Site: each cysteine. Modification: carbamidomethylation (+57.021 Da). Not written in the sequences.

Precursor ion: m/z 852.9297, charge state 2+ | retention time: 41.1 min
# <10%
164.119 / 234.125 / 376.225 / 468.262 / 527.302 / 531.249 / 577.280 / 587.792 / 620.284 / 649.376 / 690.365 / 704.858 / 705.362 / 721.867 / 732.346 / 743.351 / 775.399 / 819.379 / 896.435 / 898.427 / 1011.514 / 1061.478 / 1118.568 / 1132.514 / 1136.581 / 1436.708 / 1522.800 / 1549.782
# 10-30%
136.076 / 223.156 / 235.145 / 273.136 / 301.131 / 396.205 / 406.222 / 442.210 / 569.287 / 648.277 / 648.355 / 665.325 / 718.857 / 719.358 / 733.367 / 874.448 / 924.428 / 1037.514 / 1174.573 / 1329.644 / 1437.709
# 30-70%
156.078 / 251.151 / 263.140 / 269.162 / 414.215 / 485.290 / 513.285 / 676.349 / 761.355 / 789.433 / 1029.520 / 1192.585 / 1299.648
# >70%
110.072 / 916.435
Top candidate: VYLHYLPSYYHLH - 99%
Modified residues: none; Formula: C85H113N19O19; Monoisotopic mass: 1703.8460 Da; Error: -0.7 ppm; Protein match: m7GpppX diphosphatase (DCPS, Q96C86)
Peak annotations: 110.072 imm. H; 916.435 y7; 156.078 y1; 676.349 b5; 789.433 b6; 1192.585 y9; 1029.520 y8; 513.285 b4; 414.215 YLH internal; 251.151 y2-H2O; 263.140 b2; 269.162 y2; 485.290 a4; 1299.648 b10; 665.325 y10^2; 301.131 HY internal; 235.145 a2; 406.222 y3; 136.076 imm. Y; 719.358 b11^2 isotope; 648.355 a5; 718.857 b11^2; 1329.644 y10; 648.277 PSYYH internal; 273.136 HY-CO internal; 569.287 y4; 1174.573 y9-H2O; 1437.709 b11 isotope; 577.280 YLHY internal; 1436.708 b11; 1136.581 b9; 721.867 y11^2; 1549.782 b12; 898.427 y7-H2O; 527.302 LHYL internal; 775.399 b12^2; 1011.514 y8-H2O; 819.379 y6; 732.346 y5; 376.225 b3; 587.792 y9-H2O^2; 1118.568 b9-H2O

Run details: Species of origin: Homo sapiens. Dissociation method: HCD.